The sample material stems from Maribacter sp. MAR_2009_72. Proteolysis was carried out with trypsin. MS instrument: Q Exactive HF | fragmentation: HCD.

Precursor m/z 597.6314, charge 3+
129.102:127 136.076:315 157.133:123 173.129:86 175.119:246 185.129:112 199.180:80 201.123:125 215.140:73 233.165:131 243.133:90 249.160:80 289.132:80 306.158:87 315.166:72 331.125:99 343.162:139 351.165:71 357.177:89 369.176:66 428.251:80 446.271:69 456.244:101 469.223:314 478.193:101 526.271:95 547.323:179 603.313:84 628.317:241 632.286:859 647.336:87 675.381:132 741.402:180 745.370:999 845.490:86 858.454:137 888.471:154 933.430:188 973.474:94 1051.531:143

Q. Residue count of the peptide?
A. Its length is 15 residues.

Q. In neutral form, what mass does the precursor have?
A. M = (m/z − 1.00728) × 3 = 1789.872 Da.

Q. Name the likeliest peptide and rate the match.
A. IAGDVFTNDIIYYMR - 0.99

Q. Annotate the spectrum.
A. 136.076 -> imm(Y) | 157.133 -> a2 | 175.119 -> y1 | 185.129 -> b2 | 289.132 -> y2-NH3 | 306.158 -> y2 | 331.125 -> int. TND | 343.162 -> int. NDI | 357.177 -> b4 | 428.251 -> a5 | 456.244 -> b5 | 469.223 -> y3 | 478.193 -> int. FTND | 603.313 -> b6 | 632.286 -> y4 | 745.370 -> y5 | 858.454 -> y6 | 933.430 -> b9 | 973.474 -> y7
Probable second peptide in the scan: EGLSILEYFISTHGAR/3 at m/z 598.31, with 628.317 -> y6 | 741.402 -> y7 | 888.471 -> y8 | 1051.531 -> y9